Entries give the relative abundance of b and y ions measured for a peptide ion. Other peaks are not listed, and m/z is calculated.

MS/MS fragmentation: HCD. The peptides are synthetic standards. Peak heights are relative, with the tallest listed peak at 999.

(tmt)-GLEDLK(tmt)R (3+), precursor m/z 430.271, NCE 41
175.119  999 y1; 266.692  40 y2^2; 287.192  270 b1; 323.234  569 y3^2; 380.748  90 y4^2; 400.276  340 b2; 445.269  50 y5^2; 501.811  30 y6^2; 529.318  310 b3; 644.345  879 b4
645.461  20 y3; 757.429  80 b5

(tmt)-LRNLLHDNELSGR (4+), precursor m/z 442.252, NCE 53
175.119  500 y1; 232.140  180 y2; 250.181  589 b2^2; 307.203  999 b3^2; 319.172  619 y3; 326.213  10 b6^3; 343.254  160 b1; 363.745  430 b4^2; 420.287  210 b5^2; 432.257  170 y4
488.816  20 b6^2; 499.355  60 b2; 546.330  30 b7^2; 561.299  30 y5; 613.398  80 b3; 726.482  80 b4; 839.566  20 b5

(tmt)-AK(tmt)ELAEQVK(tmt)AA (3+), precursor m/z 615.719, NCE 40
161.092  20 y2; 301.207  170 b1; 329.736  120 b2^2; 394.258  999 b3^2; 450.800  480 b4^2; 486.318  360 b5^2; 518.350  440 y3; 550.839  460 b6^2; 614.869  579 b7^2; 617.418  210 y4
658.465  30 b2; 664.403  150 b8^2; 745.477  150 y5; 772.974  40 y10^2; 787.508  80 b3; 874.520  90 y6; 900.592  60 b4; 945.557  130 y7; 971.629  50 b5; 1058.641  40 y8
1100.672  90 b6; 1187.683  30 y9; 1228.730  70 b7; 1327.799  30 b8

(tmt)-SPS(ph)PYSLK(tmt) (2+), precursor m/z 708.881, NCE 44
317.202  999 b1; 376.276  779 y1; 414.255  40 b2; 489.360  310 y2; 576.392  529 y3; 739.455  160 y4; 836.508  340 y5

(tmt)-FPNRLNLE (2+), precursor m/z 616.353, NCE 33
148.060  70 y1; 261.145  200 y2; 372.721  270 b4^2; 377.239  999 b1; 428.238  30 y7^2; 429.263  60 b5^2; 486.285  300 b6^2; 542.827  310 b7^2; 588.334  100 b3; 644.373  40 y5
744.435  20 b4; 758.416  20 y6; 855.468  879 y7; 971.562  20 b6

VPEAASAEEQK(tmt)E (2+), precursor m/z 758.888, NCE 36
197.128  410 b2; 326.171  430 b3; 397.208  330 b4; 468.245  280 b5; 505.318  519 y2; 633.377  609 y3; 709.354  280 y11^2; 762.419  679 y4; 891.462  709 y5; 962.499  749 y6
1049.531  999 y7; 1120.568  609 y8; 1191.605  350 y9; 1320.648  150 y10

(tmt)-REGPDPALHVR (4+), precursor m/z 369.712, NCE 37
175.119  170 y1; 193.639  20 b1^2; 206.127  120 y3^2; 258.161  20 b2^2; 274.187  160 y2; 286.671  130 b3^2; 335.198  40 b4^2; 346.714  20 y6^2; 392.711  999 b5^2; 411.246  220 y3
441.238  130 b6^2; 476.756  60 b7^2; 524.330  110 y4; 595.367  80 y5; 692.420  20 y6; 784.415  50 b5; 952.505  10 b7